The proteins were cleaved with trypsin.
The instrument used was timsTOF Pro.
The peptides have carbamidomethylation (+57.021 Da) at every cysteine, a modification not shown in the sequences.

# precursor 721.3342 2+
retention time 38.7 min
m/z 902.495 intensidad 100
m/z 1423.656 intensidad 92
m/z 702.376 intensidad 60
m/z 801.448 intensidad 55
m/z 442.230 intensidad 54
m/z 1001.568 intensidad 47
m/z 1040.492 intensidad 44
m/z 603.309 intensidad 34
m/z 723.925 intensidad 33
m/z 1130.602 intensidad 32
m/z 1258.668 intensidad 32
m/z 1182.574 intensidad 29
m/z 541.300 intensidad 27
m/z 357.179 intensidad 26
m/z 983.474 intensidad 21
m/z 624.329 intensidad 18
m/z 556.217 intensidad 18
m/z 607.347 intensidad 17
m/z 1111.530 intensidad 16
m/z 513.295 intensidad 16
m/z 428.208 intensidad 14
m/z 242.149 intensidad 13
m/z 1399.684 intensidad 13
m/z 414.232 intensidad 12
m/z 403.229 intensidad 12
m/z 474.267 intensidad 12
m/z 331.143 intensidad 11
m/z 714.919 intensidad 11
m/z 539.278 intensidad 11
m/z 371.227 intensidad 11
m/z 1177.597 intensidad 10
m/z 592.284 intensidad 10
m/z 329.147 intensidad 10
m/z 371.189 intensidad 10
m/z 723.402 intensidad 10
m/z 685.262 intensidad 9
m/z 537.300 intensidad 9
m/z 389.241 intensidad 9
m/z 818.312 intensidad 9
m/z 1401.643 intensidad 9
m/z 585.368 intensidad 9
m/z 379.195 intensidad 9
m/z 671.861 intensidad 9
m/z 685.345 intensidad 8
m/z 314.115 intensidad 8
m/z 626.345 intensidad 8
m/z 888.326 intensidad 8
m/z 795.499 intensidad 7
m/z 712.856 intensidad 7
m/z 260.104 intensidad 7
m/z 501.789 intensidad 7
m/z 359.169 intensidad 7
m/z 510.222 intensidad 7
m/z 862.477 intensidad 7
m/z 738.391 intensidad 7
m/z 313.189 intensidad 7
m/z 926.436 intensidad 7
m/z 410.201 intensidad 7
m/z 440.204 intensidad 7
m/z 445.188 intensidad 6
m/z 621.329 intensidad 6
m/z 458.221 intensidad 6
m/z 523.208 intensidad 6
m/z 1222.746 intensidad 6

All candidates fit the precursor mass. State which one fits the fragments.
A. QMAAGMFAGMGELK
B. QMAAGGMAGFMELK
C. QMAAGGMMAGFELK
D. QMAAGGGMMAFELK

Result: D, QMAAGGGMMAFELK.

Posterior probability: 0.99
Explained peaks: 1040.492 = y10; 1182.574 = y12; 983.474 = y9; 556.217 = b7-NH3; 607.347 = y5; 1111.530 = y11; 331.143 = b3; 371.227 = y3-H2O; 389.241 = y3; 818.312 = b9-NH3; 314.115 = b3-NH3; 260.104 = b2; 738.391 = y6; 926.436 = y8
Probable co-eluting peptide: ALGAEVTVVEAIDR, charge 2, m/z 721.90; its peaks: 242.149 = b3; 313.189 = b4; 403.229 = y3; 442.230 = b5; 474.267 = y4; 541.300 = b6; 603.309 = y5; 702.376 = y6; 801.448 = y7; 902.495 = y8; 1001.568 = y9; 1130.602 = y10; 1258.668 = y12